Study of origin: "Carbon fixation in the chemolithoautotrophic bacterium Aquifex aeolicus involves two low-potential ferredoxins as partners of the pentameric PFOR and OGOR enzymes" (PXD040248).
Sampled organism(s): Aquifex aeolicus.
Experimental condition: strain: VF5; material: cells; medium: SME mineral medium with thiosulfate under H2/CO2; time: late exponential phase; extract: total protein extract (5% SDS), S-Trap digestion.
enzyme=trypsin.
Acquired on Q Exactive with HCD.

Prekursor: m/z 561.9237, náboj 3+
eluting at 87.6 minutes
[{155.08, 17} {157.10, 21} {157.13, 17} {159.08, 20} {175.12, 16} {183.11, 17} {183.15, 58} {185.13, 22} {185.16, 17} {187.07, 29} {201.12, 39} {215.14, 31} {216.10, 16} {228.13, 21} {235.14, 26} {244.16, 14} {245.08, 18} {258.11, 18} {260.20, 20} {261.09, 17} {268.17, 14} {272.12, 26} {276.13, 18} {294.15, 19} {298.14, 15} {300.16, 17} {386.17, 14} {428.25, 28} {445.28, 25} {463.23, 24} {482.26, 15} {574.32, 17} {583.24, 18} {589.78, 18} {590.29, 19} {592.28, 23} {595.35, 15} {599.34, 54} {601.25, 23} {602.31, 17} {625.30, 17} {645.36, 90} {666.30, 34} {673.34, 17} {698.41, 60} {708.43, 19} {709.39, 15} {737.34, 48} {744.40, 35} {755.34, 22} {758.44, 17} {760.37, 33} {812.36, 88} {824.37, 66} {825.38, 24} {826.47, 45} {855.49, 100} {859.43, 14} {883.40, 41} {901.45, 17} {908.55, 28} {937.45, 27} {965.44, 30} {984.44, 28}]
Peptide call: EDVQEVTAGYEC[Carbamidomethyl]GVK
Confidence: 99%
Molecular formula: C70H110N18O28S; Calculated mass: 1682.7458 Da; Matched intensity: 19%; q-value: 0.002; Protein match: Translation initiation factor IF-2 (infB, O67825); Location: 766-780; Residues the ladder does not order: E1-D2, V3-E5, C12-K15
Interpreted peaks:
[{155.08, 17}[none] {157.10, 21}[none] {157.13, 17}[none] {159.08, 20}[none] {175.12, 16}[none] {183.11, 17}[none] {183.15, 58}[none] {185.13, 22}[none] {185.16, 17}[none] {187.07, 29}[none] {201.12, 39}[none] {215.14, 31}[none] {216.10, 16}[none] {228.13, 21}[none] {235.14, 26}[none] {244.16, 14}[none] {245.08, 18}[b2] {258.11, 18}[none] {260.20, 20}[none] {261.09, 17}[none] {268.17, 14}[none] {272.12, 26}[none] {276.13, 18}[none] {294.15, 19}[none] {298.14, 15}[none] {300.16, 17}[none] {386.17, 14}[none] {428.25, 28}[none] {445.28, 25}[none] {463.23, 24}[y4] {482.26, 15}[none] {574.32, 17}[none] {583.24, 18}[b5-18] {589.78, 18}[none] {590.29, 19}[none] {592.28, 23}[y5] {595.35, 15}[none] {599.34, 54}[none] {601.25, 23}[b5] {602.31, 17}[none] {625.30, 17}[none] {645.36, 90}[none] {666.30, 34}[none] {673.34, 17}[none] {698.41, 60}[none] {708.43, 19}[none] {709.39, 15}[none] {737.34, 48}[y6-18] {744.40, 35}[none] {755.34, 22}[y6] {758.44, 17}[none] {760.37, 33}[none] {812.36, 88}[y7] {824.37, 66}[none] {825.38, 24}[none] {826.47, 45}[none] {855.49, 100}[none] {859.43, 14}[none] {883.40, 41}[y8] {901.45, 17}[none] {908.55, 28}[none] {937.45, 27}[none] {965.44, 30}[none] {984.44, 28}[y9]]
Probable co-eluting peptide: KIVEEVQPIAEANIK [z=3] - y2 260.20, y4 445.28, y5 574.32, b5 599.34, y6 645.36, b6 698.41, y7 758.44, b7 826.47, y8 855.49